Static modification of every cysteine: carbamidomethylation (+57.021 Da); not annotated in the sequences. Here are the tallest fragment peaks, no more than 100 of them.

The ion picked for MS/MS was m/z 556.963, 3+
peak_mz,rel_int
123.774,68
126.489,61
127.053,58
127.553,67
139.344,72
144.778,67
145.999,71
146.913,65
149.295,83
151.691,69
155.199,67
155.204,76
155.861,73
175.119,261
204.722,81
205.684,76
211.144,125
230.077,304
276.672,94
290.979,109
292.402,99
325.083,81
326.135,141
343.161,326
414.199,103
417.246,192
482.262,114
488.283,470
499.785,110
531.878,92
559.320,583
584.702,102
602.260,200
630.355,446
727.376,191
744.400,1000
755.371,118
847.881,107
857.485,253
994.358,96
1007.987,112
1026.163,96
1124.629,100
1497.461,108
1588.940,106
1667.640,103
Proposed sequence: NDIAMGPLINAAALER (secure, 99%)
Formula: C71H121N21O23S
Calculated monoisotopic mass: 1667.8665 Da
Protein match: Lactaldehyde dehydrogenase (aldA, P25553)
Organism: Escherichia coli
Observed mass: 1667.867 Da
Residues whose order the peaks leave open: N1-D2, M5-G6, P7-L8, L14-E15
Ions assigned: [(175.119, "y1"), (417.246, "y3"), (488.283, "y4"), (559.320, "y5"), (630.355, "y6"), (744.400, "y7"), (857.485, "y8"), (230.077, "b2"), (343.161, "b3"), (414.199, "b4"), (602.260, "b6"), (727.376, "y7-NH3"), (326.135, "b3-NH3"), (211.144, "int. PL")]

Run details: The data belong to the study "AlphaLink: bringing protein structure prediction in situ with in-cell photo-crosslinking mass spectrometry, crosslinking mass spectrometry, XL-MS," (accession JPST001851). Species: Escherichia coli. Sample details: run type: fraction series; strain: K12; material: cells; treatment: photo-leucine labelling and in-cell UV crosslinking; dose: 0.75 mM photo-leucine; time: 22 h growth; medium: M9 minimal medium with 0.2% glucose; extract: membrane fraction, crosslinked peptides enriched by SCX and SEC; fraction: SCX20_SEC10. Digestion enzyme: trypsin. Analysis was carried out on Orbitrap Fusion Lumos.